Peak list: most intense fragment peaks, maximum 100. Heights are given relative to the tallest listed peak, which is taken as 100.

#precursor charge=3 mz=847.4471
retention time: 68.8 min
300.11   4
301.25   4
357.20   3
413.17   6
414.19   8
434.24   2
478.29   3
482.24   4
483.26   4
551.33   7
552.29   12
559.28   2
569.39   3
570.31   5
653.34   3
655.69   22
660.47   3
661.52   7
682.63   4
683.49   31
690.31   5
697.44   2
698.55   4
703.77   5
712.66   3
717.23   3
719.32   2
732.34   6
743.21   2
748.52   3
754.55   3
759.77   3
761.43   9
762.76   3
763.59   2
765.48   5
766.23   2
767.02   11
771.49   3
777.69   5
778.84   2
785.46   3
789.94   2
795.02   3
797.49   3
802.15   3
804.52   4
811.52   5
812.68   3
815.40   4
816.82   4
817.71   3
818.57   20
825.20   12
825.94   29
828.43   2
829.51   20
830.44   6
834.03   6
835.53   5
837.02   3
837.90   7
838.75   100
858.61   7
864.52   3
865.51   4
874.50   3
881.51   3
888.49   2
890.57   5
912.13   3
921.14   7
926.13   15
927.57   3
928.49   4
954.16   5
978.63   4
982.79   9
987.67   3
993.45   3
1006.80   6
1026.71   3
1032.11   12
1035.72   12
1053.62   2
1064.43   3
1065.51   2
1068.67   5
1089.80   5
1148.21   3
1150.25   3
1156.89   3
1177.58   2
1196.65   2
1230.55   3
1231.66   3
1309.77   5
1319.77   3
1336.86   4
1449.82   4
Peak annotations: 478.29 is y4, 655.69 is b14^2+, 690.31 is y6, 761.43 is y7, 767.02 is y22^3+, 825.20 is b17-H2O^2+, 874.50 is y8, 926.13 is b19^2+, 982.79 is b20^2+, 987.67 is y9, 1032.11 is b21^2+, 1309.77 is b14
Peptide: AGLPGQGLRTEASADELLALVDTDK
Confidence: 90%
Other possibilities: none close
Modified residues: none
Precursor error: +2.6 ppm
Share of listed intensity explained: 17%
Backbone bonds with an ion: 8 of 24
Measured neutral mass: 2539.319 Da

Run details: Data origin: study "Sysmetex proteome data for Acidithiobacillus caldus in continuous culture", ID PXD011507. The sample was prepared from Acidithiobacillus caldus. Sample details: strain: DSM 8584; genome: GCF_000175575.2; setting: axenic continuous culture, 38 °C; medium: Mackintosh basal salt medium with 5 mM potassium tetrathionate, pH 2.0. Digest: trypsin. MS instrument: LTQ Orbitrap Elite | fragmentation: CID. Fragments were measured at unit resolution, so match them within 0.5 m/z.